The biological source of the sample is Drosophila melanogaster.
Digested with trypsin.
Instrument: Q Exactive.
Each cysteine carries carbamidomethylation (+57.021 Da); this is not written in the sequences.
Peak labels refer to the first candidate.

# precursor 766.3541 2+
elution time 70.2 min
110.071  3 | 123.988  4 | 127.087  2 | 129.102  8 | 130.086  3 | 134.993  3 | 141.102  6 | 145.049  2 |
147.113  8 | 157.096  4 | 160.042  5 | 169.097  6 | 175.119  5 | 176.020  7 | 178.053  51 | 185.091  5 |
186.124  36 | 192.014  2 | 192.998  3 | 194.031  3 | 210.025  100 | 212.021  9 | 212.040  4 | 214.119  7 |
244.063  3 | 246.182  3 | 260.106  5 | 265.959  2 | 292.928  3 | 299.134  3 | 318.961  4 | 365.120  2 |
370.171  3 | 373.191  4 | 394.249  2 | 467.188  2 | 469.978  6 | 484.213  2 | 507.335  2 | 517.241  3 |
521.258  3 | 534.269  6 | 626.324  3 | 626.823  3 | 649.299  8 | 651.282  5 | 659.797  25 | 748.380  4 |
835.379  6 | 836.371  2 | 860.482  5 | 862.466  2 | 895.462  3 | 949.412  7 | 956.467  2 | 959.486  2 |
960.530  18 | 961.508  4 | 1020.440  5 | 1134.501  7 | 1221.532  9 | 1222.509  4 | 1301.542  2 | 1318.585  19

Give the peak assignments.
147.113 y1 +K, 246.182 y2 +V, 534.269 y4 +QC, 649.299 y5 +D, 835.379 y6 +W, 949.412 y7 +N, 1134.501 y9 +NA, 1221.532 y10 +S, 1318.585 y11 +P, 659.797 y11 2+, 214.119 b2 +NV, 129.102 y1-H2O, 130.086 y1-NH3, 517.241 y4-NH3, 651.282 y11-NH3 2+, 186.124 a2, 299.134 internal PSN, 370.171 internal PSNA, 484.213 internal PSNAN

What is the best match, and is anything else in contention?
NVPSNANWDQCVK, 99%

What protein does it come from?
LD24714p (Prp40, Q9VQK5), residues 244 to 256.

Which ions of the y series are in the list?
y1, y2, y4, y5, y6, y7, y9, y10 and y11.

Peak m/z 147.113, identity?
The peak at m/z 147.113 belongs to y1, i.e. the last residue (K), charge 1+.